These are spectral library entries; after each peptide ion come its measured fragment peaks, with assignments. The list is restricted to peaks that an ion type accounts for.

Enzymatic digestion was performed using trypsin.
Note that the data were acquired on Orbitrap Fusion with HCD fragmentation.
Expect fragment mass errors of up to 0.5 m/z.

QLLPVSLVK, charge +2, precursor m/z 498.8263
(129.11) 83 y1-H2O
(147.14) 48 y1
(214.20) 42 a2
(224.15) 23 b2-H2O
(242.18) 24 b2
(246.17) 23 y2
(321.88) 59 y6^2+
(338.27) 17 b3-NH3
(446.33) 31 y4
(489.82) 81 precursor-H2O^2+
(545.31) 16 y5
(642.43) 100 y6
(643.47) 38 y6 13C
(755.50) 41 y7
(756.51) 24 y7 13C
Confidence: 0.99